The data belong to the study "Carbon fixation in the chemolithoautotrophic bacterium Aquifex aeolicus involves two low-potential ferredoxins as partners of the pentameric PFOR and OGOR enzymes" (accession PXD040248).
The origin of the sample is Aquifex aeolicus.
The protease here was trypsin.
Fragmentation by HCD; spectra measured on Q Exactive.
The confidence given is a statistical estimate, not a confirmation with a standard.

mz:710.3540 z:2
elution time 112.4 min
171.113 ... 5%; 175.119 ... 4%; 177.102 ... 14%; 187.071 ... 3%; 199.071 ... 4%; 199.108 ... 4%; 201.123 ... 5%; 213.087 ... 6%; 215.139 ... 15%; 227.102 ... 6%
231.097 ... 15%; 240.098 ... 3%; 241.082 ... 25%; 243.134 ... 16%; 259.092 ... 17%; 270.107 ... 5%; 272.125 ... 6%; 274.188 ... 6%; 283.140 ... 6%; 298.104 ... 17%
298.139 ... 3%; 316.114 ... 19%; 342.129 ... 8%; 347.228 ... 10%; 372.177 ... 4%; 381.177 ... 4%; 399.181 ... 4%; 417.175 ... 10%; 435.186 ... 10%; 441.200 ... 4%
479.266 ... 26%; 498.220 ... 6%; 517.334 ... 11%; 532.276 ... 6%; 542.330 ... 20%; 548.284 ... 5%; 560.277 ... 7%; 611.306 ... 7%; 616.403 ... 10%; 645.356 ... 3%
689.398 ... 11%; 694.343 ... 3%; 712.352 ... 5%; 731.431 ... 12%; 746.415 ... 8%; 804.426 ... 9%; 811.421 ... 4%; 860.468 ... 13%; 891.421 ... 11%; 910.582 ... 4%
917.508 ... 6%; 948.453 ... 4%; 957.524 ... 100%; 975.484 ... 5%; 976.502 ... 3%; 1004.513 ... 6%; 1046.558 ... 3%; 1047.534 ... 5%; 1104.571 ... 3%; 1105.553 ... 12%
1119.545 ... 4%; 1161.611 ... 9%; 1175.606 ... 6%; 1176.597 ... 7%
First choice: EEGFPEDVGITVK (confidence 0.99)
Modified residues: none
Elemental formula: C63H98N14O23
Calculated monoisotopic mass: 1418.6929 Da
Backbone bonds with an ion: 8 of 12
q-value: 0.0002
Source protein: Isocitrate dehydrogenase [NADP] (icd, O67480)
Residues: 196-208
Order taken from the database: G9-I10, T11-K13
Matched peaks:
347.23 y3 +TVK
517.33 y5 +GI
616.40 y6 +V
731.43 y7 +D
860.47 y8 +E
957.52 y9 +P
479.27 y9²⁺
1161.61 y11 +GF
259.09 b2 +EE
316.11 b3 +G
241.08 b2-H2O
298.10 b3-H2O
231.10 a2
171.11 int GI
187.07 int EG
199.11 int PE-CO
201.12 int TV
215.14 int IT
227.10 int PE
272.13 int DVG
342.13 int PED
441.20 int PEDV
498.22 int PEDVG
611.31 int PEDVGI